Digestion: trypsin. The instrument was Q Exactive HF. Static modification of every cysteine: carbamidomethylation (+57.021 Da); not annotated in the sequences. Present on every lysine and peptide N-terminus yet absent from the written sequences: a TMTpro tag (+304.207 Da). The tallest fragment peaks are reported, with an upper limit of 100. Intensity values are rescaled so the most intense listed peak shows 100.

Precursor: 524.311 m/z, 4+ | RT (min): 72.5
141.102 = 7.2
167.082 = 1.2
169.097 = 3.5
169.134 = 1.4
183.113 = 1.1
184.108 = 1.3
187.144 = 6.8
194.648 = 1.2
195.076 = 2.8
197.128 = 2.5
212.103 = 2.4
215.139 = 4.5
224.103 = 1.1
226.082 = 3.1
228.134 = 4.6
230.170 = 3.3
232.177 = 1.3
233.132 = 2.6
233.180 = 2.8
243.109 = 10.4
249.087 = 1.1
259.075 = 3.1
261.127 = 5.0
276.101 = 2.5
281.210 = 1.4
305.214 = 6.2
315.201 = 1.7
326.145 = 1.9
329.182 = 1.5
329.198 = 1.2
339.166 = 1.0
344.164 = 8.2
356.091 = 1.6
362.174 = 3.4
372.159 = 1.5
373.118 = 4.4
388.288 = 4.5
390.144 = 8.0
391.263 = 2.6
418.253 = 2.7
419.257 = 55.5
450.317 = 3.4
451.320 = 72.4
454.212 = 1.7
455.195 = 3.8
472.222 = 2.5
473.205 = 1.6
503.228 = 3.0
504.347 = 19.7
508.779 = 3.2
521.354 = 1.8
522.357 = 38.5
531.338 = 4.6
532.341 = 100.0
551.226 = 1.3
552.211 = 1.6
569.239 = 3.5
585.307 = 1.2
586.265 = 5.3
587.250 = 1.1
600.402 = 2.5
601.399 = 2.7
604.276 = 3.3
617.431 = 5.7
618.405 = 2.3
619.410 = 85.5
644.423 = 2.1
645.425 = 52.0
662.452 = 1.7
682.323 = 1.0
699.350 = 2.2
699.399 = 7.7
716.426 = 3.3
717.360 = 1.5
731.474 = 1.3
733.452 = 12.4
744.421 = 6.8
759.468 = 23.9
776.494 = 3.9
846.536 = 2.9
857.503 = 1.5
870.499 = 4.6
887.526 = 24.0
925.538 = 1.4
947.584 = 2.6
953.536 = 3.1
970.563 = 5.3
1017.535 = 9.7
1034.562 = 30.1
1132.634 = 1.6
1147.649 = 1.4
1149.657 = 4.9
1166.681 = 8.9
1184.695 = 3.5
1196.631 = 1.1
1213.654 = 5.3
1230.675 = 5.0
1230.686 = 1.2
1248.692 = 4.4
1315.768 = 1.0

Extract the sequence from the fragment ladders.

The precursor m/z of 524.311 at charge 4+ translates to a neutral mass of 2093.215 Da.

The y series goes from the C-terminus, and its starting value is water plus a proton (19.018):
y1 451.320: +432.302 = K(+304.21)
y2 522.357: +71.037 = A
y3 619.410: +97.053 = P
y4 733.452: +114.042 = N
y5 846.536: +113.084 = L/I
y6 947.584: +101.048 = T
Intact peptide (MH+) less the final y ion: 1146.64 = a gap (residues unknown)

We read the b series from the N-terminus, starting from a proton (1.007):
b1 419.257: +418.250 = N with the terminal +304.21
b2 532.341: +113.084 = L/I
b3 645.425: +113.084 = L/I
b4 759.468: +114.043 = N
b5 887.526: +128.058 = Q
b6 1034.562: +147.036 = M(+15.99)
b7 1147.649: +113.087 = L/I
b8 1248.692: +101.043 = T

Result: NLINQM[Oxidation]LTINPAK, 2093.216 Da (calculated). The mass differences alone cannot distinguish L from I.

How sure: 99%
Assignments:
532.34  b2
619.41  y3
451.32  y1
419.26  b1
645.43  b3
522.36  y2
1034.56  b6
887.53  b5
759.47  b4
504.35  a2
733.45  y4
243.11  int NQ
1017.54  b6-NH3
344.16  int M[Oxidation]LT-H2O
390.14  int NQM[Oxidation]
141.10  int PA-CO
187.14  int LT-CO
305.21  intact tag
617.43  a3
970.56  b6-CH4SO
261.13  int M[Oxidation]L
870.50  b5-NH3
228.13  int IN
215.14  int LT
1248.69  b8
169.10  int PA
1184.70  b8-CH4SO
362.17  int M[Oxidation]LT
716.43  y4-NH3
503.23  int INQM[Oxidation]
846.54  y5
601.40  y3-H2O
947.58  y6
391.26  a1
233.13  int M[Oxidation]L-CO
197.13  int LT-H2O
276.10  int QM[Oxidation]
212.10  int NP
329.18  int TIN
1147.65  b7
184.11  int NP-CO
731.47  a4
1230.69  b8-H2O